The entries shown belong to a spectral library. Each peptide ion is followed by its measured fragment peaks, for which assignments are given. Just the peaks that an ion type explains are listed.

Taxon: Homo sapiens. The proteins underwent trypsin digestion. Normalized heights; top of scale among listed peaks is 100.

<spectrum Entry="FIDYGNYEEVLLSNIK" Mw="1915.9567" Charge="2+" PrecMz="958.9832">
<mz>233.162 260.197 261.158 374.236 376.181 461.270 511.252 539.249 574.353 596.271 687.441 693.286 771.402 786.514 873.381 915.543 950.474 950.974 1044.587 1207.661 1213.511 1230.538 1321.711 1322.704 1378.720 1379.735 1541.797</mz>
<rel_int>24 8 19 19 73 100 37 19 73 19 75 24 12 10 17 31 14 23 49 46 9 9 8 11 46 49 17</rel_int>
<annotation>"a2" "y2" "b2" "y3" "b3" "y4" "a4" "b4" "y5" "b5" "y6" "b6-NH3" "y13²⁺" "y7" "b7" "y8" "parent-NH3²⁺" "parent-NH3²⁺ 13C" "y9" "y10" "b10-NH3" "b10" "y11" "y11 13C" "y12" "y12 13C" "y13"</annotation>
</spectrum>
Confidence: high